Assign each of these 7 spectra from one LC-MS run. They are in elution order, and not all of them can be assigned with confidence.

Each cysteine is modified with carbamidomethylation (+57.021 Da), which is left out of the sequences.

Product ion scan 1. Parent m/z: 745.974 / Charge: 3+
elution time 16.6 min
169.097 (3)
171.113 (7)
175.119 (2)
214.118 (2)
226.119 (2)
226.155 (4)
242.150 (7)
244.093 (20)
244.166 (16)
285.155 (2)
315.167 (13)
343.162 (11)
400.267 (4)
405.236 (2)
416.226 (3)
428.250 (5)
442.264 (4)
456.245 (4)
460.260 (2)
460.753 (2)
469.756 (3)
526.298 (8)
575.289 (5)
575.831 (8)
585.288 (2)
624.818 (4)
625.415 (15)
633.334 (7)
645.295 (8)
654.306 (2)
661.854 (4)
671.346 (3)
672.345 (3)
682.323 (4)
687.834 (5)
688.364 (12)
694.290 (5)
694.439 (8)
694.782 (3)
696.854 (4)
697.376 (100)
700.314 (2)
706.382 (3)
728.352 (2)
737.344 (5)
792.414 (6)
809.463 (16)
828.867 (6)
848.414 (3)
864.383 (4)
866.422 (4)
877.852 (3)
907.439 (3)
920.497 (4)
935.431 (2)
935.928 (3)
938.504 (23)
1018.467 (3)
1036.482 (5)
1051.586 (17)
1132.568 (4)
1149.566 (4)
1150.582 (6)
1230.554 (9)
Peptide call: VAAAAGS(+79.97)GPSPPCS(+79.97)PGHDRER, 55% or VAAAAGSGPS(+79.97)PPCS(+79.97)PGHDRER, 30%
The site of the modification is ambiguous.
Annotated peaks (top candidate):
171.113	b2
175.119	y1
242.150	b3
460.260	y3
575.289	y4
645.295	y11-H3PO4(2+)
866.422	y7
877.852	y16-H3PO4(2+)

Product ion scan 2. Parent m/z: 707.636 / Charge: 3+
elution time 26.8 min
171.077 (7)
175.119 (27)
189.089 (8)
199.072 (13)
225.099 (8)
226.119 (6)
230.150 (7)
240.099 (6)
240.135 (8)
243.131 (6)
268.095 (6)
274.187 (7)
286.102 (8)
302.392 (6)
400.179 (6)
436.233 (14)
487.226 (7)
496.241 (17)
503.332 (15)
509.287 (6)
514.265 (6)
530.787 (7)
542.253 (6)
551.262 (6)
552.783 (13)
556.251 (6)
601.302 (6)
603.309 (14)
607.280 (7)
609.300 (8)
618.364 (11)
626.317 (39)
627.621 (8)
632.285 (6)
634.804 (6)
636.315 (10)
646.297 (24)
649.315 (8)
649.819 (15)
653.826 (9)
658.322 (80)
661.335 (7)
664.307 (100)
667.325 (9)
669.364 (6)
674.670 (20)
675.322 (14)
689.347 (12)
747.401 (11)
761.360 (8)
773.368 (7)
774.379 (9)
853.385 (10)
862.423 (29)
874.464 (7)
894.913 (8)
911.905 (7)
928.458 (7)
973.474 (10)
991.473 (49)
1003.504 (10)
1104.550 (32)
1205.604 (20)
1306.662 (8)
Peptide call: ES(+79.97)SESTNTTIEDEDTKVR, 35% or ESSES(+79.97)TNTTIEDEDTKVR, 30% or ESS(+79.97)ESTNTTIEDEDTKVR, 25% or ESSEST(+79.97)NTTIEDEDTKVR, 10%
The site of the modification is ambiguous.
Annotated peaks (top candidate):
175.119	y1
199.072	b2-H3PO4
274.187	y2
286.102	b3-H3PO4
487.226	y8-H2O(2+)
496.241	y8(2+)
503.332	y4
552.783	y9(2+)
603.309	y10(2+)
618.364	y5
653.826	y11(2+)
747.401	y6
761.360	y13(2+)
862.423	y7
973.474	y8-H2O
991.473	y8
1104.550	y9
1205.604	y10
1306.662	y11

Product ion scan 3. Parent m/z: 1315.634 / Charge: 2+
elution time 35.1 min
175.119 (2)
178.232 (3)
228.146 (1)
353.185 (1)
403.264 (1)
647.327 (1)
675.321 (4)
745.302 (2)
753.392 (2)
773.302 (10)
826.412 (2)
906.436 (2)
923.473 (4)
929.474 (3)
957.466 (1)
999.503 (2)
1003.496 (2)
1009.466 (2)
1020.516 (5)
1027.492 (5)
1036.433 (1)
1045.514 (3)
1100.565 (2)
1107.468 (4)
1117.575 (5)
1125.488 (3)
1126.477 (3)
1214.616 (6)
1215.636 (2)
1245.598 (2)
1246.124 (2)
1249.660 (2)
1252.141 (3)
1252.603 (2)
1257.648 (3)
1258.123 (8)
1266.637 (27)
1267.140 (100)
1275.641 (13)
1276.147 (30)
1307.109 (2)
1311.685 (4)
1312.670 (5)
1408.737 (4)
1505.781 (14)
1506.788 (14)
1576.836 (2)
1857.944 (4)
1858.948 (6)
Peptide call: ARS(+79.97)SYGAPPSAPPPPPPPPPQGGSQR, 50% or ARSS(+79.97)YGAPPSAPPPPPPPPPQGGSQR, 40%
The site of the modification is ambiguous.
Annotated peaks (top candidate):
175.119	y1
228.146	b2
353.185	internal-APPS
647.327	y13-H2O(2+)
675.321	b7-H3PO4
745.302	a7
753.392	y15(2+)
773.302	b7
826.412	y8
906.436	y9-NH3
923.473	y9
929.474	y19(2+)
1003.496	y10-NH3
1020.516	y10
1027.492	b11-H3PO4
1036.433	b10-H2O
1100.565	y11-NH3
1107.468	b11-H2O
1117.575	y11
1125.488	b11
1214.616	y12
1266.637	precursor-H3PO4(2+)
1307.109	precursor-NH3(2+)
1311.685	y13
1408.737	y14
1505.781	y15
1506.788	y15+i
1576.836	y16
1857.944	y19
1858.948	y19+i

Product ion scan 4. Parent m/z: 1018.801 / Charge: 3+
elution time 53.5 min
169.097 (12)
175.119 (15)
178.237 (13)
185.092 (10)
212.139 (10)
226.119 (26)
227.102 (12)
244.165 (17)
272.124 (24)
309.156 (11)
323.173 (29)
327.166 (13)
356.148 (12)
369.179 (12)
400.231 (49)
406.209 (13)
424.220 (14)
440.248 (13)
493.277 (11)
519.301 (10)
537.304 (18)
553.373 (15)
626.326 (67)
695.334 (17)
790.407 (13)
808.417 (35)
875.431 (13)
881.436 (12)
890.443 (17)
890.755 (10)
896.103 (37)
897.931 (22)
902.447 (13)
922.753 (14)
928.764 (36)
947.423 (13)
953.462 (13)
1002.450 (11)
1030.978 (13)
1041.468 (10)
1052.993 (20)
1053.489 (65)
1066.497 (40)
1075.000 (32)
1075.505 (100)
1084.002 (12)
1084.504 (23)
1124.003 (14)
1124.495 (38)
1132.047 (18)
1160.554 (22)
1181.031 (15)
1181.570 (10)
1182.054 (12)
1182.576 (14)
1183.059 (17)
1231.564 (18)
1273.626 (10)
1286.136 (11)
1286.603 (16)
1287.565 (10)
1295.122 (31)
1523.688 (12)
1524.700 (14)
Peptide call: VGDPPQTLPEEPMEVQGAERTS(+79.97)PEPQR, 80% or VGDPPQTLPEEPMEVQGAERT(+79.97)SPEPQR, 10%
The site of the modification is ambiguous.
Annotated peaks (top candidate):
175.119	y1
272.124	b3
309.156	internal-PQT-H2O
323.173	internal-PPQ
327.166	internal-PQT
356.148	internal-PEE
369.179	b4
400.231	y3
424.220	internal-PPQT
440.248	internal-PQTL
537.304	internal-PPQTL
626.326	y5
695.334	b7
790.407	b8-H2O
808.417	b8
1075.000	y19-H3PO4(2+)
1124.003	y19(2+)
1124.495	y19(2+)+i
1182.054	y21-H3PO4(2+)

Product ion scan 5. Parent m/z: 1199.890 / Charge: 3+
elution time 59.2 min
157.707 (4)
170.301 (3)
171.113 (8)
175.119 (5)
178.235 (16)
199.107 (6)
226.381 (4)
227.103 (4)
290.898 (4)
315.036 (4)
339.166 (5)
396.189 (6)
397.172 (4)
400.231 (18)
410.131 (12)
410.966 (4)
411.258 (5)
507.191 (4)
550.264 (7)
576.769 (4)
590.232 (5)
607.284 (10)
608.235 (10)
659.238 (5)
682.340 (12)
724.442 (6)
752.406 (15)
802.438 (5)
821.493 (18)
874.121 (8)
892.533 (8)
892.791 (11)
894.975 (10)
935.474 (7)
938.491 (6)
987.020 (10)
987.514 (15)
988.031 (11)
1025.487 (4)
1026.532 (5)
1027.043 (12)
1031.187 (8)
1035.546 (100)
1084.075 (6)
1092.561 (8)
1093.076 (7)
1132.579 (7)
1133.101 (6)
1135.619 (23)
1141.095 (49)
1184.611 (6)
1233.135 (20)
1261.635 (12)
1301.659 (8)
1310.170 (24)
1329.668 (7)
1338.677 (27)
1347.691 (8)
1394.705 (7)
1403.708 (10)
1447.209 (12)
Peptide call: (-17.03)-QNS(+79.97)DPTSEGPGPSPNPPSWVRPDNEAPPKVPQR, 65% or (-17.03)-QNSDPT(+79.97)SEGPGPSPNPPSWVRPDNEAPPKVPQR, 20% or (-17.03)-QNSDPTS(+79.97)EGPGPSPNPPSWVRPDNEAPPKVPQR, 15%
The site of the modification is ambiguous.
Annotated peaks (top candidate):
171.113	internal-PT-CO
175.119	y1
199.107	internal-PT
339.166	internal-PGPS
396.189	internal-PSPN
400.231	y3
410.131	b4-H3PO4
411.258	y7(2+)
507.191	b5-H3PO4
550.264	internal-PGPSPN
608.235	b6-H3PO4
724.442	y6
752.406	y13(2+)
821.493	y7
892.533	y8
894.975	y15(2+)
938.491	y16(2+)
987.020	y17(2+)
987.514	y17(2+)+i
1026.532	y18-H2O(2+)
1027.043	y18-NH3(2+)
1035.546	y18(2+)
1092.561	y19(2+)
1132.579	y20-NH3(2+)
1135.619	y10
1141.095	y20(2+)
1184.611	y21(2+)
1233.135	y22(2+)
1261.635	y23(2+)
1301.659	y24-NH3(2+)
1310.170	y24(2+)
1329.668	y12-H2O
1338.677	y25(2+)
1347.691	y12
1394.705	y26-NH3(2+)

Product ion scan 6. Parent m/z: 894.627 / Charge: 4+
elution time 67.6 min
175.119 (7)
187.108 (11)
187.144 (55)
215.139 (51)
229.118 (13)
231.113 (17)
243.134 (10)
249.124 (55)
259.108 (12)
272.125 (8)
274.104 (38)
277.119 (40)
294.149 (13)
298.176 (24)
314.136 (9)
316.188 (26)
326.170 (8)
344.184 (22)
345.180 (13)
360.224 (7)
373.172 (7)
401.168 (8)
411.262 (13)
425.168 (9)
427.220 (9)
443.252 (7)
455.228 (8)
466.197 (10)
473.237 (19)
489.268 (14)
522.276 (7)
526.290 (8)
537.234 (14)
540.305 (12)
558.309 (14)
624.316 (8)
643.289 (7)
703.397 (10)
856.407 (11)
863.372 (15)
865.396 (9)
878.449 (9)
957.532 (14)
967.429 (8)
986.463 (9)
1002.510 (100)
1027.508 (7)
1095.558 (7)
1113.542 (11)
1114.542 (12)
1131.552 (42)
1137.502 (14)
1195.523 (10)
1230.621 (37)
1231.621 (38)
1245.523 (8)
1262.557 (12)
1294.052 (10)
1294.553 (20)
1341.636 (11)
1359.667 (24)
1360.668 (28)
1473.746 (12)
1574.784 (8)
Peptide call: EFITGDVEPTDAES(+79.97)AWHSENEEEDKLAGDM(+15.99)K, 45% or EFITGDVEPTDAESAWHS(+79.97)ENEEEDKLAGDM(+15.99)K, 25% or EFITGDVEPT(+79.97)DAESAWHSENEEEDKLAGDM(+15.99)K, 15%
The site of the modification is ambiguous.
Annotated peaks (top candidate):
249.124	a2
259.108	b2-H2O
277.119	b2
294.149	y2
345.180	y3-CH4SO
466.197	y4
473.237	b4-H2O
537.234	y5
1245.523	y22-H3PO4(2+)
1262.557	y11-H2O
1294.052	y23-H3PO4(2+)
1294.553	y23-H3PO4(2+)+i
Another precursor seems to contribute: TITLEVEPSDTIENVK [z=2] - b2 215.139, b3 316.188, y3 360.224, y4 489.268, y6 703.397, y9 1002.510, y10 1131.552, y11 1230.621, y12 1359.667

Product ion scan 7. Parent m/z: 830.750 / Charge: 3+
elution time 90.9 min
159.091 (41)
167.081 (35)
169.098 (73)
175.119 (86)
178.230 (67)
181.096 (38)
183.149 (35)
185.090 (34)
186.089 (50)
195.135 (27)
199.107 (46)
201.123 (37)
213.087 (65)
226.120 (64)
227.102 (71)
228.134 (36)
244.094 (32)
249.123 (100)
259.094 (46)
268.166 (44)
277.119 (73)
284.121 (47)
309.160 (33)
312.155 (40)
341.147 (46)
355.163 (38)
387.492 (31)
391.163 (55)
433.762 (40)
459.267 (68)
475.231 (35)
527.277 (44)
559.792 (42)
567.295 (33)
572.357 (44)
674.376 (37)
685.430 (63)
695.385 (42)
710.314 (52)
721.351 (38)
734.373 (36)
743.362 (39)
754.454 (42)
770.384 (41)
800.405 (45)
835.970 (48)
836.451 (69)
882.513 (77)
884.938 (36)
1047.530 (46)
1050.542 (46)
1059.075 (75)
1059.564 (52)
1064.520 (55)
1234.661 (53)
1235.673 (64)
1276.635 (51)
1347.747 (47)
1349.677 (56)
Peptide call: FENAFLSHVISQHQS(+79.97)LLGNIR, 98%
Modified residues: phosphorylation on S15
Order not fixed by the main ion series: F1-E2, A4-L6, S7-S15, G18-I20
Annotated peaks:
175.119	y1
249.123	a2
277.119	b2
391.163	b3
459.267	y4
572.357	y5
674.376	y12-H3PO4(2+)
685.430	y6
754.454	y7-H3PO4
835.970	y15-H3PO4(2+)
882.513	y8-H3PO4
884.938	y15(2+)
1050.542	y18(2+)
1234.661	y11-H3PO4
1235.673	y11-H3PO4+i
1347.747	y12-H3PO4

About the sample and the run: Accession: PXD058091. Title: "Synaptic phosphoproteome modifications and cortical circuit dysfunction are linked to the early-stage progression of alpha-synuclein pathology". The specimen is from Mus musculus. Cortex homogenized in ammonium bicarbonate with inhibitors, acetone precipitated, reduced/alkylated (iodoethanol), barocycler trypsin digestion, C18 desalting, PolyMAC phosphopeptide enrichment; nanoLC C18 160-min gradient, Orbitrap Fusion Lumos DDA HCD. Recorded for this sample: strain: C57; material: sensorimotor cortex homogenate; treatment: monomeric alpha-synuclein (control); time: 3 months post-injection; extract: phosphopeptide enrichment (PolyMAC). Proteins were digested with trypsin. Instrument: Orbitrap Fusion Lumos (fragmentation by HCD).